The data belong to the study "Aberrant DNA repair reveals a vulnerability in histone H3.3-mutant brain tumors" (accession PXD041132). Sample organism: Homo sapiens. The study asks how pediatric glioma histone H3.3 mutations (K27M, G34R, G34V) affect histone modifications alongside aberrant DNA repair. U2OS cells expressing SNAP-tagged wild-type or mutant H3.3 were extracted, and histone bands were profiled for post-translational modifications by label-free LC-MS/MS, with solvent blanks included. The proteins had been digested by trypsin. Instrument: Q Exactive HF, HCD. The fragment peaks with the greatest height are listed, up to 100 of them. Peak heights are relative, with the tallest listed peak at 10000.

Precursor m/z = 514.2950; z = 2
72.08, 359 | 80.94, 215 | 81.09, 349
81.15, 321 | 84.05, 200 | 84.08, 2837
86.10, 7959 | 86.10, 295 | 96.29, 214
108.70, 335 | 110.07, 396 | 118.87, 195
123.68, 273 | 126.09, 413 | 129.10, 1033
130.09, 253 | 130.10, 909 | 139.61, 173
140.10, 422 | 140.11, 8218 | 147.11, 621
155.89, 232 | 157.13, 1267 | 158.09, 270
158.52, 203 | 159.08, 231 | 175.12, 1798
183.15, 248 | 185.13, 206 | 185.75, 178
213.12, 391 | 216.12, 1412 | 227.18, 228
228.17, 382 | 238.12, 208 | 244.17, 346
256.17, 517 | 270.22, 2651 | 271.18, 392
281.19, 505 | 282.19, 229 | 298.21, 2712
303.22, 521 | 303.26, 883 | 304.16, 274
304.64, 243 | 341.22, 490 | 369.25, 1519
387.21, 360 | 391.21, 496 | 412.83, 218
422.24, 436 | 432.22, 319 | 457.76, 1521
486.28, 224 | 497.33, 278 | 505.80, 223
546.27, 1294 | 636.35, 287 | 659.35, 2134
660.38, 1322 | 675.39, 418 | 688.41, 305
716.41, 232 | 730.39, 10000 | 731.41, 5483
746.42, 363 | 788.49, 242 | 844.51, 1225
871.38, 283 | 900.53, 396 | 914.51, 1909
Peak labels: 175.12: y1, 304.16: y2, 432.22: y3, 546.27: y4, 659.35: y5, 730.39: y6, 914.51: y7, 457.76: y7(2+), 298.21: b2, 369.25: b3, 158.09: y1-NH3, 281.19: b2-NH3, 270.22: a2, 157.13: internal AL-CO, 185.13: internal AL, 228.17: internal K[+56.0262]A-CO, 256.17: internal K[+56.0262]A, 84.05: imm E-H2O, 86.10: imm L/I
Suggested sequence: IK[+56.0262]ALNQER
Estimated probability: 0.90
Chemical formula: C44H78N14O14
Calculated monoisotopic mass: 1026.5822 Da
Intensity explained: 50%
Bond coverage: 7 of 7
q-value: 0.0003
Protein match: Selenocysteine lyase (SCLY, Q96I15)
Position in protein: 213-220
Precursor neutral mass: 1026.575 Da
Order not shown by the fragments: none